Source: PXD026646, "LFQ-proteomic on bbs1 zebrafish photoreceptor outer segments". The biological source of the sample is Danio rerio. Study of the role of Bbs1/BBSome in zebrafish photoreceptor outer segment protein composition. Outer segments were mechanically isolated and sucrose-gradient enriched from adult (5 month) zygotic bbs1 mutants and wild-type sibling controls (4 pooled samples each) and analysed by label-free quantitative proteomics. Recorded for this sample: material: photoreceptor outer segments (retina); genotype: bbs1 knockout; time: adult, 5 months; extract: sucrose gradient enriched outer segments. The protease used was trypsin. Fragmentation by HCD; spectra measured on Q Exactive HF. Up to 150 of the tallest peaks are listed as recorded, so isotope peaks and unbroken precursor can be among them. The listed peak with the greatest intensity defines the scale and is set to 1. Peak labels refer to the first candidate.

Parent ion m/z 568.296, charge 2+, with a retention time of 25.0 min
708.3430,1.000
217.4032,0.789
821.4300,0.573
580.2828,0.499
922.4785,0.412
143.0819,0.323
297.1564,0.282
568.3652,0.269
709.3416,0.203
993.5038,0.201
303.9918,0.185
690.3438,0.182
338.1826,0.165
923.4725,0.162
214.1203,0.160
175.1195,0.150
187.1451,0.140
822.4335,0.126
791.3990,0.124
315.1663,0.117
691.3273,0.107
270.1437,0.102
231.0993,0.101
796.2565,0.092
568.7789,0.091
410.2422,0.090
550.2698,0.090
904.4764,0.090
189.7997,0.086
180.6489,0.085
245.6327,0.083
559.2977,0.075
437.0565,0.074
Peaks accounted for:
y1 +R 175.1195
y2 +Y 338.1826
y4 +NQ 580.2828
y5 +Q 708.3430
y6 +I 821.4300
y7 +T 922.4785
y8 +A 993.5038
b2 +AA 143.0819
b3 +A 214.1203
b4 +T 315.1663
y5-NH3 691.3273
y7-H2O 904.4764
b4-H2O 297.1564
b5-H2O 410.2422
prec-H2O++ 559.2977
y5 iso1 709.3416
y6 iso1 822.4335
Best hit: AAATIQNQYR, probability 99%
Mods: none
Explained intensity: 63%
Source protein: Uncharacterized LOC110437892 (LOC110437892, A0A286Y8Z4)
Protein positions: 86-95
Organism: Danio rerio
Precursor neutral mass: 1134.577 Da